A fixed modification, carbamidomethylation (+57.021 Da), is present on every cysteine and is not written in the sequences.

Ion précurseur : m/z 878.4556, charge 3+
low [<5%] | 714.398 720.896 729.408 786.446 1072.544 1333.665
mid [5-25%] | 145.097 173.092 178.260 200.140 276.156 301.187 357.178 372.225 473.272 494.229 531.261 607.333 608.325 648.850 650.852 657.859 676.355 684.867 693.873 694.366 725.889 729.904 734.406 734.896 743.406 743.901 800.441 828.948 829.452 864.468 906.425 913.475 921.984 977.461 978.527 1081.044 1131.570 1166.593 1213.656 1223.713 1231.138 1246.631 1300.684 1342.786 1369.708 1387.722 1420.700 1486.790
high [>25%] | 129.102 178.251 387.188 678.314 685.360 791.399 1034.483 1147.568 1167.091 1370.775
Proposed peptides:
* TAKATPRLASTN(+0.98)SSVLGADLPSSMKE 90%
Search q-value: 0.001; Protein's organism: Homo sapiens; Residues whose order the peaks leave open: T1-A2, P6-N12, P21-S22, S23-M24, K25-E26
Matched peaks:
- 276.156: y2+
- 494.229: y4+
- 678.314: y6+
- 791.399: y7+
- 906.425: y8+
- 977.461: y9+
- 1034.483: y10+
- 1147.568: y11+
- 1246.631: y12+
- 1333.665: y13+
- 1420.700: y14+
- 1081.044: y21++
- 1131.570: y22++
- 1167.091: y23++
- 1231.138: y24++
- 173.092: b2+
- 301.187: b3+
- 372.225: b4+
- 473.272: b5+
- 1213.656: b12+
- 607.333: b12++
- 1300.684: b13+
- 650.852: b13++
- 1387.722: b14+
- 694.366: b14++
- 1486.790: b15+
- 743.901: b15++
- 800.441: b16++
- 828.948: b17++
- 864.468: b18++
- 921.984: b19++
- 978.527: b20++
- 1369.708: b14-H2O+
- 685.360: b14-H2O++
- 734.896: b15-H2O++
- 913.475: b19-NH3++
- 145.097: a2+
- 200.140: internal-AK
- 357.178: internal-LGAD
- 531.261: internal-PSSMK
- 829.452: b17++ isotope

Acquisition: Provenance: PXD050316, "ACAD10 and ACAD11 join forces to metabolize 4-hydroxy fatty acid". Origin (species): Homo sapiens. Conditions of this sample: material: cell lysate affinity pull-down; extract: anti-HA pull-down. The protease here was Glu-C. MS2 spectra: HCD, acquired on Orbitrap Fusion Lumos.